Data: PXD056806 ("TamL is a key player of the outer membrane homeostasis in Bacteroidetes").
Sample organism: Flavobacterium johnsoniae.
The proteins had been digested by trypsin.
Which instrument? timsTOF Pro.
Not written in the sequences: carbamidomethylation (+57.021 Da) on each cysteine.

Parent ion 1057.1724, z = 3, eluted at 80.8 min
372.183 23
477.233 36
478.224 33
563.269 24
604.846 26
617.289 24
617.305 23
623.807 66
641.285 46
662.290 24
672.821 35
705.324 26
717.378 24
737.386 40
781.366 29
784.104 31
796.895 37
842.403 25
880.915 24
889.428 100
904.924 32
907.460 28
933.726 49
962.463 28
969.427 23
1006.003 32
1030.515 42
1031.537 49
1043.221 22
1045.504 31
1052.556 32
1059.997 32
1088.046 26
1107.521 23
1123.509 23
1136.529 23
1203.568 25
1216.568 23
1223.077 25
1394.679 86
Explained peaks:
ion	m/z
y(4)	477.233
y(6) +FL	737.386
y(10)	1216.568
y(11) 2+ +Q	672.821
y(16) 2+	962.463
b(5)	617.305
y(3)-H2O	372.183
y(8)-H2O	907.460
y(13)-NH3 2+	781.366
Ranked matches:
1. QNLNFVSNSELFPTSFQQYSTFLSENK [60%]
2. something unlisted [40%]
Observed mass: 3168.495 Da